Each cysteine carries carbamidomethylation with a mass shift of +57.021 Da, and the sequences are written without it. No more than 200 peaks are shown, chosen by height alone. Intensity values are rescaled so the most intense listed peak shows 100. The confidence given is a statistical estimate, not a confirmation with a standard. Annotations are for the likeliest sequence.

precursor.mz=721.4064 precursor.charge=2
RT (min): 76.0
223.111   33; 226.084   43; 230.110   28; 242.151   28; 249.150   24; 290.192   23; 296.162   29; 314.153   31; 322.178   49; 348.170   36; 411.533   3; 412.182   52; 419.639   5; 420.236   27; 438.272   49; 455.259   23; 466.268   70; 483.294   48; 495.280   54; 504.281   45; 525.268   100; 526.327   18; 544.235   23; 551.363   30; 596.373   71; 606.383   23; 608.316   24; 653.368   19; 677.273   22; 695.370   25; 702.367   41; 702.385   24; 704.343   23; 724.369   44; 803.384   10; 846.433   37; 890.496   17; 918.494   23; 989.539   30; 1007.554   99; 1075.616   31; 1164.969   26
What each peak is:
| m/z | ion |
|---|---|
| 223.111 | y2 |
| 242.151 | internal-AIG |
| 296.162 | b3-NH3 |
| 322.178 | y3 |
| 412.182 | internal-PENA |
| 466.268 | b5-NH3 |
| 483.294 | b5 |
| 525.268 | internal-PENAL |
| 596.373 | b6 |
| 846.433 | y8 |
| 918.494 | b9-H2O |
| 989.539 | b10-H2O |
| 1007.554 | b10 |
Candidate sequences:
  QAIGLLPENALVGF [0.90]
Elemental formula: C67H108N16O19
Precursor mass error: +0.4 ppm
Matched intensity: 46%
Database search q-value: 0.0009
Measured neutral mass: 1440.798 Da
Cleavage: one end was not made by the enzyme
Residues whose order the peaks leave open: Q1-L5, P7-A10, G13-F14

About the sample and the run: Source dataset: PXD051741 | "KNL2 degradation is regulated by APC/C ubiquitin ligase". The sample under study is from Arabidopsis thaliana. The sample: extract: IgG bead affinity purification, in-gel tryptic digest. Proteins were digested with trypsin. Measurements were performed with maXis as the instrument.